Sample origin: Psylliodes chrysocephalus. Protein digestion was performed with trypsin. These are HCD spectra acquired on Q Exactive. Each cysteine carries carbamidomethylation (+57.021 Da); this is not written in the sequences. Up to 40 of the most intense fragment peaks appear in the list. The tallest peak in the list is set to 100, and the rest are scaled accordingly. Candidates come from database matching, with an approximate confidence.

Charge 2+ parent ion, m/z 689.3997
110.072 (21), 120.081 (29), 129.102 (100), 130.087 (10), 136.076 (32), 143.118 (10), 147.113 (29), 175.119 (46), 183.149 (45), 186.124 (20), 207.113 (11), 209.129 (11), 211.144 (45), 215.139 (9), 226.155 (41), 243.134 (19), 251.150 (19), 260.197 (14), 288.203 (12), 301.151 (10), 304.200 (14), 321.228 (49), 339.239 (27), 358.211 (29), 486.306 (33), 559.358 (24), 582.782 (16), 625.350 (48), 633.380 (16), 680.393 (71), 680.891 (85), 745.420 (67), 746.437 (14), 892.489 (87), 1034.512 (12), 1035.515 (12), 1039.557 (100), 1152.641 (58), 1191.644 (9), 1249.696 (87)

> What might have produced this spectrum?
KPLFFGEGTILR
Reliability: confident, 99%

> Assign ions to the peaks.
[(120.08, "imm F"), (175.12, "y1"), (183.15, "internal PL-CO"), (209.13, "b2-NH3"), (211.14, "internal PL"), (215.14, "internal TI"), (226.16, "b2"), (288.20, "y2"), (321.23, "b3-H2O"), (339.24, "b3"), (358.21, "internal PLF"), (486.31, "b4"), (559.36, "y5"), (625.35, "y11²⁺"), (633.38, "b5"), (680.39, "p-H2O²⁺"), (680.89, "p-NH3²⁺"), (745.42, "y7"), (892.49, "y8"), (1039.56, "y9"), (1152.64, "y10"), (1249.70, "y11")]

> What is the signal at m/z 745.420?
At m/z 745.420 the ion is y7, which denotes the last 7 residues (GEGTILR), charge 1+.